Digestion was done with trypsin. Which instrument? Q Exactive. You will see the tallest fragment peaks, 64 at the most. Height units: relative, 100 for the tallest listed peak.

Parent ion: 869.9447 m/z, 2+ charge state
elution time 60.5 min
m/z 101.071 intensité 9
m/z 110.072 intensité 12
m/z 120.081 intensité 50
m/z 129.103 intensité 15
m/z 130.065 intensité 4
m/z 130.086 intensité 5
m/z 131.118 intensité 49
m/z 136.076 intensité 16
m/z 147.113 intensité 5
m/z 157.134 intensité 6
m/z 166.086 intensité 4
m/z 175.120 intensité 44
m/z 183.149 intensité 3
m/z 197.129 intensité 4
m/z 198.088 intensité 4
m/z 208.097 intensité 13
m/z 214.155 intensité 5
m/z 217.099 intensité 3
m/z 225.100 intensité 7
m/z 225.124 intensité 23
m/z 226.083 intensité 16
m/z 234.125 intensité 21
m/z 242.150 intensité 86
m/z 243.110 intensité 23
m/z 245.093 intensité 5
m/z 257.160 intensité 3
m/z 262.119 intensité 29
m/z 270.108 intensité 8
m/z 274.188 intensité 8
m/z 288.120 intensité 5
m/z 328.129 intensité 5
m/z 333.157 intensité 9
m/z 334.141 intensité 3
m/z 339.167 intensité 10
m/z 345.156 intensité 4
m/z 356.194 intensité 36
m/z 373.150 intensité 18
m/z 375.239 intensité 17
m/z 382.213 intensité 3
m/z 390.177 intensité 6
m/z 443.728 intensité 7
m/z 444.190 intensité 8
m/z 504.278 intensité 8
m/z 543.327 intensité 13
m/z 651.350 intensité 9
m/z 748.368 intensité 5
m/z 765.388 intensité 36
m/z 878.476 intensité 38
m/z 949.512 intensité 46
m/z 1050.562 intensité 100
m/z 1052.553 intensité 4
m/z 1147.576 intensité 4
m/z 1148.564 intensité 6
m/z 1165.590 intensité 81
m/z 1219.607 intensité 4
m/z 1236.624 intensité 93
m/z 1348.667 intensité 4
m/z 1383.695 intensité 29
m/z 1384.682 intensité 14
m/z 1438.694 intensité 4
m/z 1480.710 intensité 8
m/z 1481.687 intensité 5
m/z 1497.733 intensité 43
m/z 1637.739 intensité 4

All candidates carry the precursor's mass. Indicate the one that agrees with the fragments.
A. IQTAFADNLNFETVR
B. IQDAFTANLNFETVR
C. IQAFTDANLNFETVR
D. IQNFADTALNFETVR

Candidate D: IQNFADTALNFETVR.

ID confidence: secure, 99%
Annotation: imm. Q (101.071); imm. F (120.081); y1 (175.120); a2 (214.155); b2-NH3 (225.124); internal NF-CO (234.125); b2 (242.150); internal QN (243.110); y2-NH3 (257.160); internal NF (262.119); internal ADT-H2O (270.108); y2 (274.188); internal ADT (288.120); internal NFA (333.157); internal FAD (334.141); b3-NH3 (339.167); b3 (356.194); y3 (375.239); internal QNF (390.177); y4 (504.278); y5 (651.350); y6-NH3 (748.368); y6 (765.388); y7 (878.476); y8 (949.512); y9 (1050.562); y10-H2O (1147.576); y10-NH3 (1148.564); y10 (1165.590); y11-NH3 (1219.607); y11 (1236.624); y12 (1383.695); y13-NH3 (1480.710); y13 (1497.733)